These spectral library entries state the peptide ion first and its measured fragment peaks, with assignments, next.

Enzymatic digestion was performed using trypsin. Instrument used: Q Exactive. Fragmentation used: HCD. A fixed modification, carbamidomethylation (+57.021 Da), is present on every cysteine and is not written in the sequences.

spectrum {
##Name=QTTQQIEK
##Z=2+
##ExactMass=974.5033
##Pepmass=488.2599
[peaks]
70.066=312;72.082=177;
74.061=680 imm T;84.045=666 imm E-H2O;
84.082=686 imm K-NH3;86.097=777 imm L/I;
101.072=662 a1;102.056=384 imm E;
129.103=754 y1-H2O;130.087=654 y1-NH3;
140.071=406;147.113=1000 y1;
167.082=161;175.119=886;
184.108=258;185.092=448;
185.129=149;195.077=204;
212.103=285 b2-H2O;230.114=357 b2;
240.135=221;257.125=140 int. QQ;
258.109=180;258.145=580 y2-H2O;
269.125=203;271.177=142;
276.156=437 y2;287.135=200;
288.203=208;334.667=143;
358.173=201 int. TQQ;360.225=167;
389.239=222 y3;471.260=223 int. TQQI;
479.255=177 parent-H2O^2;500.271=205 y4-NH3;
517.299=178 y4;569.269=502 b5-H2O;
628.330=190 y5-NH3;746.406=192 y6
}
ID confidence: 0.99

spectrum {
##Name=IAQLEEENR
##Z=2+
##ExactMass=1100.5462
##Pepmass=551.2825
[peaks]
84.045=213 imm E-H2O;84.082=46;
86.097=1000 imm L/I;89.072=59;
97.487=53;101.072=491 imm Q;
102.056=93 imm E;120.081=44;
129.066=34;129.103=65;
136.076=40;147.113=33;
157.134=319 a2;158.093=42 y1-NH3;
175.119=163 y1;183.077=51;
185.129=237 b2;196.145=55;
197.129=186;200.103=173 int. AQ;
214.155=66;215.140=34 int. LE-CO;
225.124=39 int. LE-H2O;241.082=73 int. EE-H2O;
243.134=40 int. LE;259.092=46 int. EE;
272.136=55 y2-NH3;289.162=223 y2;
313.187=164 b3;418.205=154 y3;
450.216=219 y7-H2O^2;529.238=63 y4-H2O;
547.248=285 y4;658.280=84 y5-H2O;
676.291=494 y5;789.375=477 y6;
899.419=57 y7-H2O;900.409=137 y7-NH3;
917.434=142 y7;988.471=205 y8
}
ID confidence: 0.99

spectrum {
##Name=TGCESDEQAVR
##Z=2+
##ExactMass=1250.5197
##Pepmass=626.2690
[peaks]
97.486=110;101.071=63 imm Q;
102.056=97 imm E;104.053=88;
112.051=70;113.072=60;
116.017=53;129.103=57;
131.082=142 a2;133.043=1000 imm C(cam);
136.062=72;152.057=52;
158.100=86;159.077=206 b2;
175.119=413 y1;176.103=153;
190.065=60 int. GC-CO;199.071=128;
201.033=52;203.122=275;
210.026=249;210.088=54;
218.059=136 int. GC;228.098=172;
262.086=140 int. CE-CO;274.187=146 y2;
290.081=128 int. CE;291.112=59 a3;
319.107=197 b3;332.193=81;
345.226=142 y3;473.284=227 y4;
602.327=508 y5;717.353=291 y6;
786.374=52 y7-H2O;804.386=790 y7;
915.418=201 y8-H2O;933.429=506 y8;
1093.457=109 y9;1150.482=115 y10
}
ID confidence: 0.99

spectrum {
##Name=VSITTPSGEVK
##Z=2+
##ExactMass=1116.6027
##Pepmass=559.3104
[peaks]
84.045=187 imm E-H2O;84.082=116 imm K-NH3;
86.097=1000 imm L/I;97.486=94;
101.072=121;102.056=109 imm E;
120.081=86;129.066=61;
129.103=140 y1-H2O;130.087=86 y1-NH3;
147.113=97 y1;157.134=64;
159.113=184 a2;169.061=59;
173.129=119 int. SI-CO;175.120=173;
185.092=80 int. PS;185.129=64;
186.087=72;187.108=165 b2;
187.144=71 int. IT-CO;201.087=82;
201.124=56 int. SI;212.103=74;
213.088=51;215.139=82 int. IT;
246.181=86 y2;282.181=60 b3-H2O;
350.188=52 y7-H2O^2;371.156=131 int. PSGE;
391.707=60;470.226=71 int. PSGEV;
476.247=80;616.331=512 y6;
636.347=54;690.344=51;
717.377=98 y7;733.398=112;
818.428=241 y8;931.505=57 y9
}
ID confidence: 0.99